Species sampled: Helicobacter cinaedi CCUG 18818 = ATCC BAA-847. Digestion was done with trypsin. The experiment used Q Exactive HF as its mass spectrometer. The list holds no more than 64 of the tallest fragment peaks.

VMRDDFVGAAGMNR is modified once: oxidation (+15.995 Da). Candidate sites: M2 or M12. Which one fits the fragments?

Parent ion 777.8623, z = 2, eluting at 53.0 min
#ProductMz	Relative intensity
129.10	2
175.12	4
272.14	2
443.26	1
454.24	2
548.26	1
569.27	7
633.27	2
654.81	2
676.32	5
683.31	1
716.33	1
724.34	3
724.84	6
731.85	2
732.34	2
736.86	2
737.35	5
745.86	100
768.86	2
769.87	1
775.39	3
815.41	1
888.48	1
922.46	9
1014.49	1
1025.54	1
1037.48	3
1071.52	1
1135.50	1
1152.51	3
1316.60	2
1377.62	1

The observation of y7+ at 676.32, y8+ at 775.39 and y9+ at 922.46 is consistent with M2 and inconsistent with M12. The modification lies on M2, hence VM[Oxidation]RDDFVGAAGMNR.

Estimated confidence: 0.99
Assignments: y1+ = 175.12, y5+ = 548.26, y7+ = 676.32, y8+ = 775.39, y9+ = 922.46, y10+ = 1037.48, y11+ = 1152.51, y12++ = 654.81, b5+ = 633.27, y2-NH3+ = 272.14, b4-CH4SO+ = 454.24, b5-CH4SO+ = 569.27, b6-CH4SO+ = 716.33, b7-CH4SO+ = 815.41, b10-CH4SO+ = 1014.49, b11-CH4SO+ = 1071.52, b13-CH4SO+ = 1316.60, p-CH4SO++ = 745.86, p-H2O++ = 768.86